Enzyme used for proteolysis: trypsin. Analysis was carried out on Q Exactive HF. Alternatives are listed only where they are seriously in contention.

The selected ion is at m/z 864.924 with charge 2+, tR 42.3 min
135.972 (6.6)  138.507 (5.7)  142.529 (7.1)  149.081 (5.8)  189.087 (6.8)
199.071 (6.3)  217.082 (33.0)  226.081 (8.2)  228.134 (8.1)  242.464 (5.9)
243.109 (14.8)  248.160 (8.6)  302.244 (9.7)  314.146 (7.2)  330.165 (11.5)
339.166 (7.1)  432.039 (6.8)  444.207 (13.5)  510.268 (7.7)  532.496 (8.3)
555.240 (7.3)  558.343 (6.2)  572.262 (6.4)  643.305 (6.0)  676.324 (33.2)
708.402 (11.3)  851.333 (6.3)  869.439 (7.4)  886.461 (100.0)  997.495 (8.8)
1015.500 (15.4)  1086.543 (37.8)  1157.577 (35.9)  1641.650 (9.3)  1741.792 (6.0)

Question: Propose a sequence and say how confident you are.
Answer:
1) SELNQAAEPLGNQETK (0.99)

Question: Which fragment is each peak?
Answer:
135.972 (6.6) [n/a]  138.507 (5.7) [n/a]  142.529 (7.1) [n/a]  149.081 (5.8) [n/a]  189.087 (6.8) [a2]
199.071 (6.3) [b2-H2O]  217.082 (33.0) [b2]  226.081 (8.2) [n/a]  228.134 (8.1) [internal LN]  242.464 (5.9) [n/a]
243.109 (14.8) [internal NQ]  248.160 (8.6) [y2]  302.244 (9.7) [n/a]  314.146 (7.2) [internal NQA]  330.165 (11.5) [b3]
339.166 (7.1) [n/a]  432.039 (6.8) [n/a]  444.207 (13.5) [b4]  510.268 (7.7) [internal PLGNQ]  532.496 (8.3) [n/a]
555.240 (7.3) [b5-NH3]  558.343 (6.2) [n/a]  572.262 (6.4) [b5]  643.305 (6.0) [b6]  676.324 (33.2) [y6]
708.402 (11.3) [n/a]  851.333 (6.3) [n/a]  869.439 (7.4) [y8-NH3]  886.461 (100.0) [y8]  997.495 (8.8) [y9-H2O]
1015.500 (15.4) [y9]  1086.543 (37.8) [y10]  1157.577 (35.9) [y11]  1641.650 (9.3) [n/a]  1741.792 (6.0) [n/a]